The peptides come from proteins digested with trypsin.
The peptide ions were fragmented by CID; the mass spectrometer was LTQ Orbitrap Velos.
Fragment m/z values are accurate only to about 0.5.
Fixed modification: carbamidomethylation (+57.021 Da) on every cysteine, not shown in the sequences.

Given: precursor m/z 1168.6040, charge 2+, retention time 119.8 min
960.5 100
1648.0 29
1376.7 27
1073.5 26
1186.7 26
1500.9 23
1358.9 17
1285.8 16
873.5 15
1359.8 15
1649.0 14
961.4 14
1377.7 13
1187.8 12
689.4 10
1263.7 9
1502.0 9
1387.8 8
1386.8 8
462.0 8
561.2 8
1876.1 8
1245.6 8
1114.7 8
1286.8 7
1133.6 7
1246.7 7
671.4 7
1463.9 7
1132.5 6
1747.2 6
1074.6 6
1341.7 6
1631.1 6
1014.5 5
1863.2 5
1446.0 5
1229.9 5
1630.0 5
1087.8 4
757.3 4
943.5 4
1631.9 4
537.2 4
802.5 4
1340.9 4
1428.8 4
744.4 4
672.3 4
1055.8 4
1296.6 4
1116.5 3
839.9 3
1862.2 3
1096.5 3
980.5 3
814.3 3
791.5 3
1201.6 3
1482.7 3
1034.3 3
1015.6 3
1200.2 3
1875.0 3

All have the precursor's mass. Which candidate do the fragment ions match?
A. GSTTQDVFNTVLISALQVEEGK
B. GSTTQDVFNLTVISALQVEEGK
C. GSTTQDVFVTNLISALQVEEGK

GSTTQDVFNTVLISALQVEEGK, choice A.

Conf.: almost certain
Assignments: y4 (462.0); y5 (561.2); y7 (802.5); y8 (873.5); y9 (960.5); y10 (1073.5); y11 (1186.7); y12 (1285.8); y13 (1386.8); y14 (1500.9); y20++ (1096.5); b12 (1263.7); b13 (1376.7); b14 (1463.9); b18 (1875.0); y9-NH3 (943.5); b10-NH3 (1034.3); b11-H2O (1132.5); b11-NH3 (1133.6); b12-H2O (1245.6); y6 or b7 (689.4); y15 or b16 (1648.0); y9 iso1 (961.4); y10 iso1 (1074.6); y11 iso1 (1187.8); y12 iso1 (1286.8); b13 iso1 (1377.7); y13 iso1 (1387.8); y14 iso1 (1502.0)